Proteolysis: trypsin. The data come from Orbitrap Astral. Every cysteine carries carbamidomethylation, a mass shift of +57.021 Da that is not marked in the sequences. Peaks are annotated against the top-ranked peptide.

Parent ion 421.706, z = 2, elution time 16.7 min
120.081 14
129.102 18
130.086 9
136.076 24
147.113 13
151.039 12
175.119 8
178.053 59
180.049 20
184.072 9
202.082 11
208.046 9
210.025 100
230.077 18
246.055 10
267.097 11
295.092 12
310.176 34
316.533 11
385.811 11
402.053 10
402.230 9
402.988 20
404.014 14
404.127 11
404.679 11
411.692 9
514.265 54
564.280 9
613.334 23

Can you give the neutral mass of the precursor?
M = (m/z − 1.00728) × 2 = 841.397 Da.

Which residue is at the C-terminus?
Lysine, K.

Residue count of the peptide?
7 residues long.

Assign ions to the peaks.
147.113 -> y1, 310.176 -> y2, 514.265 -> y4, 613.334 -> y5, 230.077 -> b2, 129.102 -> y1-H2O, 130.086 -> y1-NH3, 202.082 -> a2, 120.081 -> imm(F), 136.076 -> imm(Y)

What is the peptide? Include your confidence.
NDVGFYK (90%)

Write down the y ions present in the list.
y1, y2, y4 and y5.

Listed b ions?
b2.

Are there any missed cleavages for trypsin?
Missed sites: 0.